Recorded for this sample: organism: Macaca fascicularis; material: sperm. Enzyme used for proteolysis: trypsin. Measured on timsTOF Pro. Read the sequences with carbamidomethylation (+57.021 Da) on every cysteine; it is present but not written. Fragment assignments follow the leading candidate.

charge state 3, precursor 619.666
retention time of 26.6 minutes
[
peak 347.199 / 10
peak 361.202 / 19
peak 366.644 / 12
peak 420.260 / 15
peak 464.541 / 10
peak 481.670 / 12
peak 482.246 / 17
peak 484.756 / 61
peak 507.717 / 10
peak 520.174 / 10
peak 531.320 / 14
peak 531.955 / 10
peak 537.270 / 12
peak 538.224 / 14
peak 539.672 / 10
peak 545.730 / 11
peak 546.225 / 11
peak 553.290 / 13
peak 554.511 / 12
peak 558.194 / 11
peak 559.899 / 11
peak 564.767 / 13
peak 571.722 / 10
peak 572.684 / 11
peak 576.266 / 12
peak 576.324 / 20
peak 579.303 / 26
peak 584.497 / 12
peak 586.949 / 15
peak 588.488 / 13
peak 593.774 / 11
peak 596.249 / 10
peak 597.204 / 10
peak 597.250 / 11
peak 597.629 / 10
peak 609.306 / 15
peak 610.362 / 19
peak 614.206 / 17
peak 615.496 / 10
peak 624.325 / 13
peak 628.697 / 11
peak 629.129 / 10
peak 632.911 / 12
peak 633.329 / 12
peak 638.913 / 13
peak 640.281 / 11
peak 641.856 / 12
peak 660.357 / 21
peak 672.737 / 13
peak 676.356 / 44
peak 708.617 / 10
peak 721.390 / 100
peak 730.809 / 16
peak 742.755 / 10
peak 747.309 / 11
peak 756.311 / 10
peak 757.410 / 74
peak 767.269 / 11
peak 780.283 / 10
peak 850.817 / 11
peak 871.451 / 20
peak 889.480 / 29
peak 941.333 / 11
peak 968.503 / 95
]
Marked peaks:
- 531.320: y4
- 660.357: y5
- 757.410: y6
- 871.451: y7
- 968.503: y8
- 484.756: y8(2+)
- 721.390: b7
- 361.202: b7(2+)
- 889.480: b9
Peptide candidates:
* LAHVTAQPAPNPEDLKR (prob. 90%)
Modifications: none; Formula: C81H133N25O25; Bonds covered: 6 of 16; Precursor neutral mass: 1855.976 Da